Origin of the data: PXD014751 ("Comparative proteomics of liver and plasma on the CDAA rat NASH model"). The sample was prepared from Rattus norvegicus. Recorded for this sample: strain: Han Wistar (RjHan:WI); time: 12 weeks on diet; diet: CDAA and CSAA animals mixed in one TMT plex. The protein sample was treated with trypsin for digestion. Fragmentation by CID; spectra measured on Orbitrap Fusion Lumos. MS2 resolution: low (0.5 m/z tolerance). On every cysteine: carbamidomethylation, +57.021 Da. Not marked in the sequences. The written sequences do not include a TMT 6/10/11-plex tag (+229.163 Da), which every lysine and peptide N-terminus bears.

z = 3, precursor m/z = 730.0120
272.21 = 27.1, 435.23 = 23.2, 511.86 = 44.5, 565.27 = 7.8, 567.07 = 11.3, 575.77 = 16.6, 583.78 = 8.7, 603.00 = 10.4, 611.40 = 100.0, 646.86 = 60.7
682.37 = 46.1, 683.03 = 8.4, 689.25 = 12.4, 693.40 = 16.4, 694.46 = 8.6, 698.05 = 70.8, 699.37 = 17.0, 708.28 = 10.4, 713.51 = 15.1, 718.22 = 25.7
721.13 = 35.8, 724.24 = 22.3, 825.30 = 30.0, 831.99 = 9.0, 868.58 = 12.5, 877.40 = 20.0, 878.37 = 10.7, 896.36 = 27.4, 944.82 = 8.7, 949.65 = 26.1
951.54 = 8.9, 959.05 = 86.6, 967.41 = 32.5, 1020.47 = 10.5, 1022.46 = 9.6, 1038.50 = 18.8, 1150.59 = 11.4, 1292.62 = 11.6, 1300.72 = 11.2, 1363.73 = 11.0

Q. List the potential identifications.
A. TYAQSGNAQAAATCEYPR
Confidence: 0.99

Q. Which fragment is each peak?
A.
- 611.40: b10 2+
- 959.05: b16 2+
- 646.86: b11 2+
- 682.37: b12 2+
- 511.86: b8 2+
- 967.41: y8
- 825.30: y6
- 896.36: y7
- 272.21: y2
- 435.23: y3
- 877.40: b15 2+
- 1038.50: y9
- 575.77: b9 2+
- 693.40: b4
- 868.58: b15-H2O 2+
- 1292.62: b11
- 1150.59: b9
- 567.07: b9-H2O 2+
- 1363.73: b12
- 1020.47: y9-H2O
- 1022.46: b8
- 951.54: b7
- 583.78: y10 2+
- 694.46: b4 13C
- 565.27: b3